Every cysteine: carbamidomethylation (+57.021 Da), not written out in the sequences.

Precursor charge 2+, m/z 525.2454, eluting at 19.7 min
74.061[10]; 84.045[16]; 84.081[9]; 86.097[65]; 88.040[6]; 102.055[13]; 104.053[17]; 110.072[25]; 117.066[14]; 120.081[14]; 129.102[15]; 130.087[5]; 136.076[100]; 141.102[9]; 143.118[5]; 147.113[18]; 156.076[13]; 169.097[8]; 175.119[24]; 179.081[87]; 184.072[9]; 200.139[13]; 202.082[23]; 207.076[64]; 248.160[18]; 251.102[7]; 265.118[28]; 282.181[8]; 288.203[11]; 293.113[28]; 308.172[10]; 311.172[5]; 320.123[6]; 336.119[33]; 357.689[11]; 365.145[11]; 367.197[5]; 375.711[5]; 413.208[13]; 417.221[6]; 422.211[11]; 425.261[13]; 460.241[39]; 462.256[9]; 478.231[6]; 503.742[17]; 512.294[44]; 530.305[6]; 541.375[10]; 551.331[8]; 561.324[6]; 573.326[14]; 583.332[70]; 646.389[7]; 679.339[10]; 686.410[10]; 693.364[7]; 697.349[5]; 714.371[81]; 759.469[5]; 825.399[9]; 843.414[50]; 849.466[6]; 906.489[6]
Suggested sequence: (carb)-YEMASHLR
Conf.: 99%
Monoisotopic mass: 1048.4760 Da; Explained intensity: 62%; Backbone bonds with an ion: 7 of 7; From protein: Profilin-1 (PFN1, P07737); Location: 129-136; Species: Homo sapiens; Precursor neutral mass: 1048.476 Da; Residues whose order the peaks leave open: none
Fragment assignments:
m/z 84.045: E-H2O immonium
m/z 86.097: L/I immonium
m/z 102.055: E immonium
m/z 104.053: M immonium
m/z 110.072: H immonium
m/z 136.076: Y immonium
m/z 175.119: y1
m/z 179.081: a1
m/z 207.076: b1
m/z 288.203: y2
m/z 336.119: b2
m/z 357.689: y6^2+
m/z 413.208: y7-H2O^2+
m/z 422.211: y7^2+
m/z 425.261: y3
m/z 512.294: y4
m/z 583.332: y5
m/z 697.349: y6-NH3
m/z 714.371: y6
m/z 825.399: y7-H2O
m/z 843.414: y7

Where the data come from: organism=Homo sapiens. Sample conditions: run type: fraction series; strain: Hep3B; material: cells; health: hepatocellular carcinoma; method: Q Exactive, data-dependent LC-MS/MS; fraction: fraction 24. MS2 fragmentation method: HCD.